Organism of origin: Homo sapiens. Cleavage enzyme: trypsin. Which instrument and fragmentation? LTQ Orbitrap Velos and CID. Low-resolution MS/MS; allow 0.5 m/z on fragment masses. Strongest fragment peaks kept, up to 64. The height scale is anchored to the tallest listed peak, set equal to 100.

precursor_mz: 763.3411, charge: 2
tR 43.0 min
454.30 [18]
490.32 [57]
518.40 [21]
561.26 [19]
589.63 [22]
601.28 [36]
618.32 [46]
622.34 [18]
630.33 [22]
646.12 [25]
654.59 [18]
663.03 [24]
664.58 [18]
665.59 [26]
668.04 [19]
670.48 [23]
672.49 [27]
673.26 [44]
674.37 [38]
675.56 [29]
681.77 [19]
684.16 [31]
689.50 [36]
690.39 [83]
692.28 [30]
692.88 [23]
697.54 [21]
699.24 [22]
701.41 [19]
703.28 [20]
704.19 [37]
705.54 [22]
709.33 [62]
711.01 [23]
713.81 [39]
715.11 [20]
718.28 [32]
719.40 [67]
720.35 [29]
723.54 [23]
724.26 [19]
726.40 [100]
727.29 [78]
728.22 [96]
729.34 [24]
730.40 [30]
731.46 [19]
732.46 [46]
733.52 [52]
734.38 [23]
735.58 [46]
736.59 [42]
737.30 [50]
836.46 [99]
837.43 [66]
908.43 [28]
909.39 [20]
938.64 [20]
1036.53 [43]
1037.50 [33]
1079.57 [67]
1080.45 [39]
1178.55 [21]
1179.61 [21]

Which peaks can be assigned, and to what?
y4 at 490.32; y5 at 618.32; y10^2 at 654.59; y6 at 689.50; b5 at 690.39; y7 at 836.46; b7 at 908.43; b7+i at 909.39; b8 at 1036.53; b8+i at 1037.50; y8 at 1079.57; y8+i at 1080.45; y9 at 1178.55

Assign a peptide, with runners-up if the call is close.
FAEVY(+79.97)FAQSQQK, probability 99%

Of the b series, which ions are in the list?
b5, b7 and b8.

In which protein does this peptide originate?
Malectin (MLEC, Q14165), residues 127 to 138.

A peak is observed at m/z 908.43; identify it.
The signal at m/z 908.43 is annotated b7: the first 7 residues (FAEVYFA), charge 1+.

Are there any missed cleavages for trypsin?
Zero missed sites.